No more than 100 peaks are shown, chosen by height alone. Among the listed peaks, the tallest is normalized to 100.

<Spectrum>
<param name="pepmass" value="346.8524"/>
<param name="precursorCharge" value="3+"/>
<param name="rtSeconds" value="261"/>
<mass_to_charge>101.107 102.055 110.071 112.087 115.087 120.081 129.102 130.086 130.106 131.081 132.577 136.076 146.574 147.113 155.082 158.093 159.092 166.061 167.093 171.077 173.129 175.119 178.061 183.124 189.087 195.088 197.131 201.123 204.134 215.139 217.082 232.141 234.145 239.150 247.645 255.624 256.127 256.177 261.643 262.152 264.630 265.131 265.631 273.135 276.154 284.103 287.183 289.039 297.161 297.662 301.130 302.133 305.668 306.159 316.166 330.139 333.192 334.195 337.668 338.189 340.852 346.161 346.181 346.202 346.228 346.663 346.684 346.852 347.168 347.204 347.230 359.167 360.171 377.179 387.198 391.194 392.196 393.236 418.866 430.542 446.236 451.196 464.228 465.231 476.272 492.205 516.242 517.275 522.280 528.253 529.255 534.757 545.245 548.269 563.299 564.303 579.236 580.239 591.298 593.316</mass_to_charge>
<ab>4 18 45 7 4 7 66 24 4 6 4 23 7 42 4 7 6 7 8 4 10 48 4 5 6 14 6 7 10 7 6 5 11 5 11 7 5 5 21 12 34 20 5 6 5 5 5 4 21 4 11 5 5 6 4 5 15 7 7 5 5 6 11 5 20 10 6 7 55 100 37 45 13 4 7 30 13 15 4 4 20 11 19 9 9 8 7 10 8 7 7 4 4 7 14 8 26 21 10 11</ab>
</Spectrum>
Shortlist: {"VRHQ[Deamidated]AVGDR": "98%"}
Bonds covered: 5 of 8; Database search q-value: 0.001
Labelled peaks:
| m/z | ion |
|---|---|
| 175.119 | y1 |
| 110.071 | H immonium |
| 261.643 | b4 2+ |
| 297.161 | b5 2+ |
| 446.236 | y4 |
| 393.236 | b3 |
| 593.316 | b5 |
| 517.275 | y5 |
| 522.280 | b4 |
| 158.093 | y1-NH3 |
| 346.852 | parent 3+ |
| 112.087 | R-NH3 immonium |
| 120.081 | b2-NH3 2+ |
| 256.177 | b2 |
| 340.852 | parent-H2O 3+ |
| 330.139 | y3-NH3 |
| 239.150 | b2-NH3 |
| 297.662 | b5 2+ isotope |

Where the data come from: Peptides were generated by digestion with trypsin. MS instrument: Orbitrap Exploris 480 | fragmentation: HCD.